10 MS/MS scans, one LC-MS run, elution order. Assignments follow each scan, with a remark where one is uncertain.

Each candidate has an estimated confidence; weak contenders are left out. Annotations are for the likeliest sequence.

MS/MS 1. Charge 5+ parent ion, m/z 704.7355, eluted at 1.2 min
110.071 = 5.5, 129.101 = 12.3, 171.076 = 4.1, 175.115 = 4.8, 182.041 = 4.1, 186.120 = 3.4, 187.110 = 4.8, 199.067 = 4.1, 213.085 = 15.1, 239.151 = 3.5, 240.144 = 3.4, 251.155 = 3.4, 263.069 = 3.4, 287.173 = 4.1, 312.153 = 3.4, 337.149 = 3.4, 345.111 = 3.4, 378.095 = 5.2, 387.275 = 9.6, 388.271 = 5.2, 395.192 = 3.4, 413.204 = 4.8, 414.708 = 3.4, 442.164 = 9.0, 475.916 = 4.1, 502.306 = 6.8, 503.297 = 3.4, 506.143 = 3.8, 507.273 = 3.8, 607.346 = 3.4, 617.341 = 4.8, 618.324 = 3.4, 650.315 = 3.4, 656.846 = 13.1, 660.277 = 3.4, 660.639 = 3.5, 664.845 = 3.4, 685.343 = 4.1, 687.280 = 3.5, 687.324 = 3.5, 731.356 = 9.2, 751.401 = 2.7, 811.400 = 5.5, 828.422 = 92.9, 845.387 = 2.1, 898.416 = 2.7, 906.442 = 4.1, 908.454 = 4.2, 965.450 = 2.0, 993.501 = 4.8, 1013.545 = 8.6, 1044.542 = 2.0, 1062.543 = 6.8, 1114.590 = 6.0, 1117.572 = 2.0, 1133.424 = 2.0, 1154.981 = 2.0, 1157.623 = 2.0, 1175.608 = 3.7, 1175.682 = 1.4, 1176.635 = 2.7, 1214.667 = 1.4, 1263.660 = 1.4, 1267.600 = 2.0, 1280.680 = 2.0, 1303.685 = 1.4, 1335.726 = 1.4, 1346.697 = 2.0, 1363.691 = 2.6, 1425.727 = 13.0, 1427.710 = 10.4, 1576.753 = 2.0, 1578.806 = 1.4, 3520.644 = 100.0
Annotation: [(387.275, "y3"), (502.306, "y4"), (731.356, "y6"), (828.422, "y7"), (414.708, "y7(2+)"), (1013.545, "y9"), (507.273, "y9(2+)"), (1114.590, "y10"), (664.845, "y12(2+)"), (1425.727, "y13"), (475.916, "y13(3+)"), (263.069, "b2"), (378.095, "b3"), (685.343, "b12(2+)"), (811.400, "y7-NH3"), (287.173, "TGK internal"), (312.153, "PDV internal"), (413.204, "PDVT internal")]
What it could be: {"DM(+15.99)DQKPLGSPKRENVDST(+79.97)PDVTGKPNDDLVR": "low, 40%", "DM(+15.99)DQKPLGS(+79.97)PKRENVDSTPDVTGKPNDDLVR": "very low, 25%", "DM(+15.99)DQKPLGSPKRENVDS(+79.97)TPDVTGKPNDDLVR": "very low, 25%"}
Measured neutral mass: 3518.641 Da

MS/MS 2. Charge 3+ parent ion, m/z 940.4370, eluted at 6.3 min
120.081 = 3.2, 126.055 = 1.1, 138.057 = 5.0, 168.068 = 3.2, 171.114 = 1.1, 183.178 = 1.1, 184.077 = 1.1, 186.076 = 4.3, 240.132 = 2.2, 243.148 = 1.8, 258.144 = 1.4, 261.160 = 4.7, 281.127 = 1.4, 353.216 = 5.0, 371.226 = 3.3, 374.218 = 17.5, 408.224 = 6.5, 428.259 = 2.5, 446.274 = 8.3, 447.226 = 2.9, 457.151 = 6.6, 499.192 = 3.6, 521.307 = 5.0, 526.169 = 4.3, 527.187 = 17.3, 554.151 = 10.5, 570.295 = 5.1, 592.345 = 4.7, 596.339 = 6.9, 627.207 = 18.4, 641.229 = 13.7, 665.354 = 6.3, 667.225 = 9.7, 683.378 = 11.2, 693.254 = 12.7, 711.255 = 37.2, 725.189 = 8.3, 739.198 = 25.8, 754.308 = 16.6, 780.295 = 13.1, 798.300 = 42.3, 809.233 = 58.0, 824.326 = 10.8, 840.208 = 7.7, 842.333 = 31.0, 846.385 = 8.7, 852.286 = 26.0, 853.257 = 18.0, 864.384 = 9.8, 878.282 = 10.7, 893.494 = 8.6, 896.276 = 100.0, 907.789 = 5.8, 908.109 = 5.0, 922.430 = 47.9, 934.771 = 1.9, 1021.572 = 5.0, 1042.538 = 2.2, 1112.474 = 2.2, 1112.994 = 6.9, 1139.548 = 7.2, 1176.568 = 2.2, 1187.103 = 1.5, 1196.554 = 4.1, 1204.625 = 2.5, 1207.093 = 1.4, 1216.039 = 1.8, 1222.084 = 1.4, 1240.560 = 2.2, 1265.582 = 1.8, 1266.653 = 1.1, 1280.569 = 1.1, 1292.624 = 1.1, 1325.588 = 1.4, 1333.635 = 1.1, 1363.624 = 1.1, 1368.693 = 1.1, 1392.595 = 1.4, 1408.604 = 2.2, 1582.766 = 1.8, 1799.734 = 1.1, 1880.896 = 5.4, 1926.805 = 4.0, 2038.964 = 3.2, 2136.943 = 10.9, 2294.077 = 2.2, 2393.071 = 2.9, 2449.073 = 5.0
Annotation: [(261.160, "y2"), (408.224, "y3"), (521.307, "y4"), (592.345, "y5"), (1042.538, "y9"), (570.295, "y10(2+)"), (1926.805, "y19"), (2136.943, "y21"), (1112.474, "y22(2+)"), (2449.073, "y25"), (171.114, "b2"), (258.144, "b3"), (371.226, "b4"), (596.339, "b7"), (683.378, "b8"), (893.494, "b10"), (1021.572, "b12"), (2038.964, "y21-H3PO4"), (2294.077, "y24-H3PO4"), (1216.039, "y25-H2O(2+)"), (240.132, "b3-H2O"), (353.216, "b4-H2O"), (665.354, "b8-H2O"), (1204.625, "b15-H2O"), (1582.766, "b19-H3PO4"), (907.789, "parent-H3PO4(3+)"), (934.771, "parent-NH3(3+)"), (120.081, "F immonium")]
What it could be: {"GLSLGPASPLGAGGSSM(+15.99)GS(+79.97)PTFSDALFNK": "medium, 65%", "GLSLGPASPLGAGGSS(+79.97)M(+15.99)GSPTFSDALFNK": "very low, 15%", "GLSLGPASPLGAGGS(+79.97)SM(+15.99)GSPTFSDALFNK": "very low, 10%", "GLSLGPASPLGAGGSSM(+15.99)GSPTFS(+79.97)DALFNK": "very low, 5%"}
Measured neutral mass: 2818.289 Da

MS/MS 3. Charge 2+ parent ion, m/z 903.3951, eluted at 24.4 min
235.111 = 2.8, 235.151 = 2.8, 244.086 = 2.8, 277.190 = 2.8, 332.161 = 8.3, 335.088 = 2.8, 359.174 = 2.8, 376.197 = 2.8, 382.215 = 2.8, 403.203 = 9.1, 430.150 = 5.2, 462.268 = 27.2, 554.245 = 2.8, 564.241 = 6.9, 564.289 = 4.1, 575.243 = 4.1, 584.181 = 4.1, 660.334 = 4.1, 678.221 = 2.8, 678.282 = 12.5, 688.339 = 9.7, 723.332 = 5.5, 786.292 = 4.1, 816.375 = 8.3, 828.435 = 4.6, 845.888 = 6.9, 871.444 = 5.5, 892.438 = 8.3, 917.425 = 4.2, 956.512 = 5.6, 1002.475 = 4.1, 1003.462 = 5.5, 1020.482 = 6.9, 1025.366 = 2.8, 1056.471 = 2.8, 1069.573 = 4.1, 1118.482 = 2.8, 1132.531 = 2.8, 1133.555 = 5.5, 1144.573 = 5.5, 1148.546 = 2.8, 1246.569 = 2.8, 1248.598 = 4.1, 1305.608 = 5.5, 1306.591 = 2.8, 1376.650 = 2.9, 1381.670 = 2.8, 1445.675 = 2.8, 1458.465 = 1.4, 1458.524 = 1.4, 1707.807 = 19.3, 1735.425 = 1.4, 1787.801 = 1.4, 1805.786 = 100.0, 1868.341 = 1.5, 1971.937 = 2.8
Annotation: [(564.241, "y5"), (678.282, "y6"), (892.438, "y8"), (1020.482, "y9"), (1133.555, "y10"), (1248.598, "y11"), (1305.608, "y12"), (1376.650, "y13"), (786.292, "b7"), (1002.475, "y9-H2O"), (1003.462, "y9-NH3"), (1069.573, "y10-CH4SO"), (1445.675, "y14-H3PO4"), (723.332, "y14-H3PO4(2+)"), (332.161, "b3-H3PO4"), (403.203, "b4-H3PO4"), (575.243, "b6-H3PO4"), (688.339, "b7-H3PO4"), (816.375, "b8-H3PO4"), (917.425, "b9-H3PO4"), (1144.573, "b11-H3PO4"), (1805.786, "parent")]
What it could be: {"VYS(+79.97)AGDIQTLNGM(+15.99)QGR": "high, 99%"}
Explained intensity: 61%
Measured neutral mass: 1804.776 Da

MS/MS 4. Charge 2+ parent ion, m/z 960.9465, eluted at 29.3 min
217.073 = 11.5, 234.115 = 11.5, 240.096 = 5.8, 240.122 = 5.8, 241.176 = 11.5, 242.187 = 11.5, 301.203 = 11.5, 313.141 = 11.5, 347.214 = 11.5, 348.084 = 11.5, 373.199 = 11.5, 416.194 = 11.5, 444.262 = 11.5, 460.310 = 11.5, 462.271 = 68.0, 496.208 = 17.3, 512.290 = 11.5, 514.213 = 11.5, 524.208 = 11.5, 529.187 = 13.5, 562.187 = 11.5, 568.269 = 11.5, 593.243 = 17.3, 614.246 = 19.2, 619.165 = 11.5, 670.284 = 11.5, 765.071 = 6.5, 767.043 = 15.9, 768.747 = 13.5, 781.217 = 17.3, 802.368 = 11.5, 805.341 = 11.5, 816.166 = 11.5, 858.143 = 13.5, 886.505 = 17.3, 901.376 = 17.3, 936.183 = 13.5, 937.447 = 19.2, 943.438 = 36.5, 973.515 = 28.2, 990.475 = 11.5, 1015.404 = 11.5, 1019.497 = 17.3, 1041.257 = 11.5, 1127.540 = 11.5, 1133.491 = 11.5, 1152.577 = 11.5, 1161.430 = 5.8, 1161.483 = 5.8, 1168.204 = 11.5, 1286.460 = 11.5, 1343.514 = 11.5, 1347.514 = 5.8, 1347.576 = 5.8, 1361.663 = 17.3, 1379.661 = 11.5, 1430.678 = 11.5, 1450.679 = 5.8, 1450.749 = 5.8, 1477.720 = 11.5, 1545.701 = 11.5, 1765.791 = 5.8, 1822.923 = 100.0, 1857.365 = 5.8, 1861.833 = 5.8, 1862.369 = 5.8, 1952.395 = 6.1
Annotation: [(460.310, "y4"), (886.505, "y8"), (973.515, "y9"), (1379.661, "y13"), (1450.679, "y14"), (670.284, "b6"), (1347.514, "b12"), (1361.663, "y13-H2O"), (373.199, "b3-H3PO4"), (524.208, "b4-H2O")]
What it could be: {"RFS(+79.97)AGAYDSPSQNISIK": "medium, 80%", "something unlisted": "very low, 20%"}
Measured neutral mass: 1919.878 Da

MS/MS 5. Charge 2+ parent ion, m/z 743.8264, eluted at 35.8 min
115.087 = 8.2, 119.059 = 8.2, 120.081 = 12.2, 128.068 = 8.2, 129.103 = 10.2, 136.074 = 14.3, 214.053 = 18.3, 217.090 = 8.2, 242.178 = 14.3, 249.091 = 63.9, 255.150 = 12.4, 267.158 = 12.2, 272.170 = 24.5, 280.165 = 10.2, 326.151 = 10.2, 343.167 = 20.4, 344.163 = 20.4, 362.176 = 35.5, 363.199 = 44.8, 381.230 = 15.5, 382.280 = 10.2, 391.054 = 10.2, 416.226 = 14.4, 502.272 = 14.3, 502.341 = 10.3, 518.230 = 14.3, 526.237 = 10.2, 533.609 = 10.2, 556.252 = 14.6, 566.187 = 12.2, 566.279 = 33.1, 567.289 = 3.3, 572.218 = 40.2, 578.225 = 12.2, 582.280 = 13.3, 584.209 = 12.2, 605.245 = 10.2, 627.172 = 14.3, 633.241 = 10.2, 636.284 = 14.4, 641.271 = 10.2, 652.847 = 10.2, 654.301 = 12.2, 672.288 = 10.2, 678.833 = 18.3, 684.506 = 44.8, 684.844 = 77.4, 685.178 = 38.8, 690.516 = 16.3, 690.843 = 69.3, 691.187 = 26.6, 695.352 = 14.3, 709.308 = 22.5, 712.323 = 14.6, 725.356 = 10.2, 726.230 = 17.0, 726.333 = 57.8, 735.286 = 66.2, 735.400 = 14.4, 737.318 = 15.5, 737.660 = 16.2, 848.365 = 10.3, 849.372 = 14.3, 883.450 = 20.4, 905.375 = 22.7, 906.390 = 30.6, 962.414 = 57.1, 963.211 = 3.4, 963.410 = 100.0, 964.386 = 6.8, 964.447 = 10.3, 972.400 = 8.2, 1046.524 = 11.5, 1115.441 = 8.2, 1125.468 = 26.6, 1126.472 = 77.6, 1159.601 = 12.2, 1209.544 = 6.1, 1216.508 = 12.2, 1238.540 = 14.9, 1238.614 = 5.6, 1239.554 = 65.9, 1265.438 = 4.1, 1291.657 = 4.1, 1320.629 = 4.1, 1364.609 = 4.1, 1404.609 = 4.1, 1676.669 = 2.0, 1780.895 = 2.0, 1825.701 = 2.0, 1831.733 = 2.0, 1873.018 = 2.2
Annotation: [(272.170, "y2"), (572.218, "y4"), (735.286, "y5"), (848.365, "y6"), (905.375, "y7"), (962.414, "y8"), (1125.468, "y9"), (1238.540, "y10"), (249.091, "b2"), (362.176, "b3"), (255.150, "y2-NH3"), (344.163, "b3-H2O"), (136.074, "Y immonium")]
What it could be: {"TM(+15.99)LYGGIYGY(+79.97)PR": "high, 99%"}
Explained intensity: 23%
Measured neutral mass: 1485.638 Da

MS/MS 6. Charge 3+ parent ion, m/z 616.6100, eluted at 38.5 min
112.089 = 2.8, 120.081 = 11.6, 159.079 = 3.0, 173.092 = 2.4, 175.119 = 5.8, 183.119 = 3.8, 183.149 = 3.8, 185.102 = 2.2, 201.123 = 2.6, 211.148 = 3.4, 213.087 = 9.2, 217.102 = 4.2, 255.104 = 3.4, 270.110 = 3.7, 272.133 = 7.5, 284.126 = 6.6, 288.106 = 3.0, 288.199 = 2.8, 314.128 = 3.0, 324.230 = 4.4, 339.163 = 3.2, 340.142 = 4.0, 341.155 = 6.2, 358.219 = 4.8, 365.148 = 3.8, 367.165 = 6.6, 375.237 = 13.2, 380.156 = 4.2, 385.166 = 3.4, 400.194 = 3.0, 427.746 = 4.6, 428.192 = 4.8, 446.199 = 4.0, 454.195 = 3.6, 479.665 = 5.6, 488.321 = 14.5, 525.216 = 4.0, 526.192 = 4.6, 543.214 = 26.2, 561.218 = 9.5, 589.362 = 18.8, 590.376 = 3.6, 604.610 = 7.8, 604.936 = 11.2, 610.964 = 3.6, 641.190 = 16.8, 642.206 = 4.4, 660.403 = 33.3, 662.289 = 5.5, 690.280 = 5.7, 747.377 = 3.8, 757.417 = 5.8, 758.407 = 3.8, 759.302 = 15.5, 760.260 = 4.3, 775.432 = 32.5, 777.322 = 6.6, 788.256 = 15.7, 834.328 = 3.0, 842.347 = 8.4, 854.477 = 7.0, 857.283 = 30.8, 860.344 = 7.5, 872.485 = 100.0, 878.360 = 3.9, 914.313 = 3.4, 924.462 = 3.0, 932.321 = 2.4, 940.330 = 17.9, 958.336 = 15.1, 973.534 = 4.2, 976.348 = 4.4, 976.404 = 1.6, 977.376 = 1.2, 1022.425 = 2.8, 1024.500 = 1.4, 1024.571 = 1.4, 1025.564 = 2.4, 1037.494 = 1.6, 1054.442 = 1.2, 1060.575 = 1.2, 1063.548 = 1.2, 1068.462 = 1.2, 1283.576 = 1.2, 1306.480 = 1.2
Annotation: [(175.119, "y1"), (288.199, "y2"), (375.237, "y3"), (488.321, "y4"), (589.362, "y5"), (660.403, "y6"), (775.432, "y7"), (872.485, "y8"), (973.534, "y9"), (1060.575, "y10"), (272.133, "b2"), (641.190, "b5"), (788.256, "b6"), (976.348, "b8"), (757.417, "y7-H2O"), (758.407, "y7-NH3"), (854.477, "y8-H2O"), (427.746, "y8-H2O(2+)"), (255.104, "b2-NH3"), (341.155, "b3-H3PO4"), (428.192, "b4-H3PO4"), (543.214, "b5-H3PO4"), (690.280, "b6-H3PO4"), (777.322, "b7-H3PO4"), (857.283, "b7-H2O"), (878.360, "b8-H3PO4"), (958.336, "b8-H2O"), (479.665, "b8-H2O(2+)"), (173.092, "AT internal"), (201.123, "IS internal"), (213.087, "PD internal"), (284.126, "PDA internal"), (120.081, "F immonium")]
What it could be: {"RDS(+79.97)SDFSTPDATISLR": "medium, 75%", "RDSS(+79.97)DFSTPDATISLR": "very low, 20%"}
Measured neutral mass: 1846.808 Da

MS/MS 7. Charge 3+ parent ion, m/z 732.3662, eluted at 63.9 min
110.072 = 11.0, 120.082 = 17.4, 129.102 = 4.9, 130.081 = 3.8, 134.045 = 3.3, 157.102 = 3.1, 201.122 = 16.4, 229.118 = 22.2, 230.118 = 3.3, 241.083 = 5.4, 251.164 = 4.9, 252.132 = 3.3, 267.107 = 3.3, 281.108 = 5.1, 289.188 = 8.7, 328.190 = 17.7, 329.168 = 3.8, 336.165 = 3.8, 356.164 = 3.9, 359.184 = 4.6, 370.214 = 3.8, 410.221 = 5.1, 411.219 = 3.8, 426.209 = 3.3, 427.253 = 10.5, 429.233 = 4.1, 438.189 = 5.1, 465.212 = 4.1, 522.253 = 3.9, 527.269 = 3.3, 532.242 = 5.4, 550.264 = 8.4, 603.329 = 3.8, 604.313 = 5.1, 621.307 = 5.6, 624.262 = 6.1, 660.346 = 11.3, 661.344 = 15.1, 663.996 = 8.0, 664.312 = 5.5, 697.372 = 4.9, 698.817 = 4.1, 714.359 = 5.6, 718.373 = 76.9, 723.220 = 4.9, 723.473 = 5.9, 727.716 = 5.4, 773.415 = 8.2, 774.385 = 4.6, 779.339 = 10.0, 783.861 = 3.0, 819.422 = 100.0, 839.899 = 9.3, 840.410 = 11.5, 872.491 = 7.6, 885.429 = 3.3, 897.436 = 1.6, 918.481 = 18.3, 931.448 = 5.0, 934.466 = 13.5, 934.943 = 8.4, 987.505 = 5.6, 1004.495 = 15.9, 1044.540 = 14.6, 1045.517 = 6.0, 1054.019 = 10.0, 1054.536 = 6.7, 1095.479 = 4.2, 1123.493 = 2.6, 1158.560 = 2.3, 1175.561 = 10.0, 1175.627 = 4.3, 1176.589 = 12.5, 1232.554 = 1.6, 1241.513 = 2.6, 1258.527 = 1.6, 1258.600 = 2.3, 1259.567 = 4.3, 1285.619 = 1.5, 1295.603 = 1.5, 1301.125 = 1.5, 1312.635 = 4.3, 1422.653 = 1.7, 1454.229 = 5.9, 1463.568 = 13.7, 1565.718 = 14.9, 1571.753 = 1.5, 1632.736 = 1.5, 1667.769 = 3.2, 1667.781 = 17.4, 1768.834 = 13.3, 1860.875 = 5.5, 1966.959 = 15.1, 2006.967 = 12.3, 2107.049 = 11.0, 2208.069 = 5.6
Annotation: [(603.329, "y5"), (660.346, "y6"), (773.415, "y7"), (872.491, "y8"), (987.505, "y9"), (1044.540, "y10"), (1175.561, "y11"), (1312.635, "y12"), (1667.781, "y15"), (1768.834, "y16"), (934.466, "y17(2+)"), (1966.959, "y18"), (229.118, "b2"), (328.190, "b3"), (427.253, "b4"), (1422.653, "b13"), (1158.560, "y11-NH3"), (1295.603, "y12-NH3"), (201.122, "a2"), (429.233, "EVVT internal"), (110.072, "H immonium")]
What it could be: {"VEVVTPEEHMGDVIGNLNSR": "high, 99%"}
Explained intensity: 26%
Measured neutral mass: 2194.077 Da
Likely interfering peptide: SPDHLNDVENHHLGILSQVTGGSLDAAK, 4+, precursor 731.87. Ions: y3 289.188, b5 550.264, y8 718.373, y9 819.422, y10 918.481, b18 2006.967

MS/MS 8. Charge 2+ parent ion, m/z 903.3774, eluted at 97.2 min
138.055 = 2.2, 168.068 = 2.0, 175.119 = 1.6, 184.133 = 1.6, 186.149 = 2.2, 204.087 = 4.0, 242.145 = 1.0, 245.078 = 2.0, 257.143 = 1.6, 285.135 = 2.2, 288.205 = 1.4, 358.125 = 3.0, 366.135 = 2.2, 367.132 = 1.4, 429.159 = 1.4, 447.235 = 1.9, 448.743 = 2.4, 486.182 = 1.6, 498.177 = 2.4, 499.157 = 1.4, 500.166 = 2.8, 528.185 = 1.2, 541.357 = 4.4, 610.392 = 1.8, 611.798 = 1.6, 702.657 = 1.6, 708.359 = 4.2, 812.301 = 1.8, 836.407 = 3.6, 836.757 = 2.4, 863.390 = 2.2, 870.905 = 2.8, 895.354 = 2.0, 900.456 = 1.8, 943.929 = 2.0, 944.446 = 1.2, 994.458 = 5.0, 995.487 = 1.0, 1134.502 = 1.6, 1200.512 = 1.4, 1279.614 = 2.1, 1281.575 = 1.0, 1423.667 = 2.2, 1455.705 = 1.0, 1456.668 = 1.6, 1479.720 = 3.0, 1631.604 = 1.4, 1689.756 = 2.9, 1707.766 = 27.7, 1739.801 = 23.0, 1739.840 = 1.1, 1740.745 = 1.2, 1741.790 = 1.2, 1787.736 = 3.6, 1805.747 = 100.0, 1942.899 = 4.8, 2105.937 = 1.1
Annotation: [(175.119, "y1"), (288.205, "y2"), (541.357, "y4"), (708.359, "y5"), (994.458, "y8"), (358.125, "b3"), (429.159, "b4"), (486.182, "b5"), (812.301, "b8"), (1631.604, "b15"), (863.390, "y7-NH3"), (448.743, "y8-H3PO4(2+)"), (611.798, "y11-H3PO4(2+)"), (1279.614, "y12-H3PO4"), (1479.720, "y14-H3PO4"), (1805.747, "parent")]
What it could be: {"(+42.01)-ADEAGPNDNGDS(+79.97)PRLR": "fairly high, 90%"}
Explained intensity: 52%
Measured neutral mass: 1804.740 Da

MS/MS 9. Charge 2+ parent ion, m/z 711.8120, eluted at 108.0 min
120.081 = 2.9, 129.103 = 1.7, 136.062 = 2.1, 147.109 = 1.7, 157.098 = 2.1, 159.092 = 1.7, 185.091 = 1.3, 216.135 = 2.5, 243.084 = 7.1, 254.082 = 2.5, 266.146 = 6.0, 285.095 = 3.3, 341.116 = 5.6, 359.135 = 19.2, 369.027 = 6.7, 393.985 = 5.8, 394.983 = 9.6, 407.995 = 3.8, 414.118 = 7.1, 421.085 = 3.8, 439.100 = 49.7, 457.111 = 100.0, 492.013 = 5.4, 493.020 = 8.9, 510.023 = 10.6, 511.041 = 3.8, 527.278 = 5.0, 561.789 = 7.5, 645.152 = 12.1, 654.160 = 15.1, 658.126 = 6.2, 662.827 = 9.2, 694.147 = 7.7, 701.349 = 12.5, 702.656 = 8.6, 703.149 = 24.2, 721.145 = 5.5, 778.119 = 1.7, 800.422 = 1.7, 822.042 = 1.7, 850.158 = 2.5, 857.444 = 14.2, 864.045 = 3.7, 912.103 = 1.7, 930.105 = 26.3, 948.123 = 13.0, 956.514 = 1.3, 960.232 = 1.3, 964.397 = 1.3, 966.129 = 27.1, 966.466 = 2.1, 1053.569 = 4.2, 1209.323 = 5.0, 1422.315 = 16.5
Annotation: [(701.349, "y6"), (800.422, "y7"), (857.444, "y8"), (956.514, "y9"), (1053.569, "y10"), (662.827, "parent-H3PO4(2+)"), (120.081, "F immonium")]
What it could be: {"DSS(+79.97)PVGVGAHFNR": "medium, 80%", "DS(+79.97)SPVGVGAHFNR": "very low, 10%"}
Measured neutral mass: 1421.609 Da

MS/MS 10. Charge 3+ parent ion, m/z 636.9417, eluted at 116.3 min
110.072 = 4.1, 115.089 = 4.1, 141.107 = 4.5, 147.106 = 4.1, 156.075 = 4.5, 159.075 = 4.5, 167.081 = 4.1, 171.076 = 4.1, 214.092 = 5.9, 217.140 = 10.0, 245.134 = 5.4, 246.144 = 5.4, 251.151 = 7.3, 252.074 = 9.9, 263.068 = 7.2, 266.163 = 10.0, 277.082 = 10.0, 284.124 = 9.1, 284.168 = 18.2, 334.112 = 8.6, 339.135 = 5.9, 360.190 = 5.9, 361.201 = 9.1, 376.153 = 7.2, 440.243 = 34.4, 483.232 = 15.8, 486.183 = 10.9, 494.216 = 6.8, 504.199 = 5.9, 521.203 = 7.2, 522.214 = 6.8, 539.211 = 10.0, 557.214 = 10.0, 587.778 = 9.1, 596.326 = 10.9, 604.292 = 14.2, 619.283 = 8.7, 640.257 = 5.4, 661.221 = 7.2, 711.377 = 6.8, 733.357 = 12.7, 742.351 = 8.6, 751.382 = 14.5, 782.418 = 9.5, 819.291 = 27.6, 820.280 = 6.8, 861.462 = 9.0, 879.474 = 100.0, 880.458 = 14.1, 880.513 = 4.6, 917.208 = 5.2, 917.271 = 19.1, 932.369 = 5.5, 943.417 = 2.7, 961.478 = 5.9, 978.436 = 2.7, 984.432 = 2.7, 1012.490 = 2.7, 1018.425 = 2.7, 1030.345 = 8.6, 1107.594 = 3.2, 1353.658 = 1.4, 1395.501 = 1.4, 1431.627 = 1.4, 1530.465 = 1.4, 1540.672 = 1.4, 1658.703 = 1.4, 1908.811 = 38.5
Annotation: [(284.168, "y2"), (711.377, "y6"), (782.418, "y7"), (879.474, "y8"), (440.243, "y8(2+)"), (1107.594, "y10"), (159.075, "b2"), (917.271, "b8"), (1030.345, "b9"), (266.163, "y2-H2O"), (861.462, "y8-H2O"), (486.183, "b5-H3PO4"), (557.214, "b6-H3PO4"), (819.291, "b8-H3PO4"), (932.369, "b9-H3PO4"), (604.292, "parent-H3PO4(3+)"), (1908.811, "parent"), (251.151, "LH internal"), (284.124, "PAD internal"), (376.153, "M(+15.99)DI internal"), (110.072, "H immonium")]
What it could be: {"TGS(+79.97)EEAM(+15.99)DIPADQALHK": "medium, 75%", "T(+79.97)GSEEAM(+15.99)DIPADQALHK": "very low, 25%"}
Measured neutral mass: 1907.803 Da

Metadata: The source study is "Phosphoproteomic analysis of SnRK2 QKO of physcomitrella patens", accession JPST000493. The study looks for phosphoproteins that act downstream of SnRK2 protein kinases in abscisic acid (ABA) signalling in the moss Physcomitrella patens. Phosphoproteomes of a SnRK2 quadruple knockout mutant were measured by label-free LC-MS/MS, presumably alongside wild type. Sample details: organism: Physcomitrella patens. The protease used was trypsin. Instrument: TripleTOF 5600.